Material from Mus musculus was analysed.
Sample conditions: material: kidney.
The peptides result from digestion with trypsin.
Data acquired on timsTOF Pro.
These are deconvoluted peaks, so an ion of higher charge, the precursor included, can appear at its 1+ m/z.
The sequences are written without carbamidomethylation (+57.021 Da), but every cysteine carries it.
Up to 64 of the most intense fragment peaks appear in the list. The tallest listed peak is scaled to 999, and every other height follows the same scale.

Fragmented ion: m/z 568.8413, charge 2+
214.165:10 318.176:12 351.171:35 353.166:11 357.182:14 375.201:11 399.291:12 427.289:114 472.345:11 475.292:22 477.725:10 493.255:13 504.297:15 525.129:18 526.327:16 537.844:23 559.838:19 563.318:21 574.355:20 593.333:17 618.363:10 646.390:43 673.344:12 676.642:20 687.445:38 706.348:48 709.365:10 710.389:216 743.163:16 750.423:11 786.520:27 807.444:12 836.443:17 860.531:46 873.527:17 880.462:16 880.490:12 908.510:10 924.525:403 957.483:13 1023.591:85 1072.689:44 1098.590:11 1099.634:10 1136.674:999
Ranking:
1) LVK[hydroxyisobutyryl]FLVGM[Oxidation]K | 90%
Modifications: hydroxyisobutyrylation on K3 and oxidation on M8
Theoretical neutral mass: 1135.6675 Da
Error: +0.5 ppm
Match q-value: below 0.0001
Protein match: Cell division cycle and apoptosis regulator protein 1 (Ccar1, Q8CH18)
Position in protein: 481-489
Species: Mus musculus
Order not shown by the fragments: G7-K9
Peak assignments: 351.171 -> y(3) | 399.291 -> a(3) | 427.289 -> b(3) | 475.292 -> internal K[hydroxyisobutyryl]FL | 559.838 -> precursor-H2O^2 | 563.318 -> y(5) | 574.355 -> b(4) | 646.390 -> y(6)-CH4SO | 687.445 -> b(5) | 710.389 -> y(6) | 786.520 -> b(6) | 924.525 -> y(7) | 1023.591 -> y(8) | 1136.674 -> precursor